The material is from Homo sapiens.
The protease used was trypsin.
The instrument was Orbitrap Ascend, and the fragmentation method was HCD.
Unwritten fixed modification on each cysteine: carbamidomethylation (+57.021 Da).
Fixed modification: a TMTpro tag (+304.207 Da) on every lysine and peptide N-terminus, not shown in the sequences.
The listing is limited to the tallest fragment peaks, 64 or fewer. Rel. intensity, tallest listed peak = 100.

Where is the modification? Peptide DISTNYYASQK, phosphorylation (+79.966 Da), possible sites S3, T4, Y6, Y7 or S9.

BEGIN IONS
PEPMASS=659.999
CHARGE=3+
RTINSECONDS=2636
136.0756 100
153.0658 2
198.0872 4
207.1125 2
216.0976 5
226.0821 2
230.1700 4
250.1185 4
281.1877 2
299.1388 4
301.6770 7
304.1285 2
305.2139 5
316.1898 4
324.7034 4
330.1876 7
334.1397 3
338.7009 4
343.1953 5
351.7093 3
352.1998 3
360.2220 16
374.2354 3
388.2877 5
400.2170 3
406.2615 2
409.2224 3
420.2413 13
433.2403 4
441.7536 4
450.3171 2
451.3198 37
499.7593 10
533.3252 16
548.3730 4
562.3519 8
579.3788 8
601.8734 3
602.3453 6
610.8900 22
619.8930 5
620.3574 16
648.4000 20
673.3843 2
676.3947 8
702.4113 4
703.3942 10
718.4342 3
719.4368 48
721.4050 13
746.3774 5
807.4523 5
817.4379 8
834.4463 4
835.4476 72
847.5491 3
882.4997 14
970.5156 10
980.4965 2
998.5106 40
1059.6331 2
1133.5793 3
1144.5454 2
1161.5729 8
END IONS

The modification is assigned to S9: DISTNYYAS[Phospho]QK. Ion evidence (y3 at 746.3774 and b7 at 1161.5729) fits S9, not Y7. Placement on S9 fits y3 at 746.3774, b6 at 998.5106 and b7 at 1161.5729; placement on Y6 does not. ion(s): b4 at 721.4050, b5 at 835.4476 and b6 at 998.5106 | fits: S9 | does not fit: T4.

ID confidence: secure, 99%
Interpreted peaks:
| m/z | ion |
|---|---|
| 136.0756 | imm(Y) |
| 198.0872 | int(TN-H2O) |
| 216.0976 | int(TN) |
| 305.2139 | cleaved tag |
| 324.7034 | y3-H3PO4²⁺ |
| 360.2220 | y4-H3PO4²⁺ |
| 420.2413 | b1 |
| 441.7536 | y5-H3PO4²⁺ |
| 451.3198 | y1 |
| 533.3252 | b2 |
| 562.3519 | y2-NH3 |
| 579.3788 | y2 |
| 602.3453 | b3-H2O |
| 620.3574 | b3 |
| 648.4000 | y3-H3PO4 |
| 703.3942 | b4-H2O |
| 719.4368 | y4-H3PO4 |
| 721.4050 | b4 |
| 746.3774 | y3 |
| 807.4523 | a5 |
| 817.4379 | b5-H2O |
| 835.4476 | b5 |
| 882.4997 | y5-H3PO4 |
| 970.5156 | a6 |
| 998.5106 | b6 |
| 1133.5793 | a7 |
| 1144.5454 | b7-NH3 |
| 1161.5729 | b7 |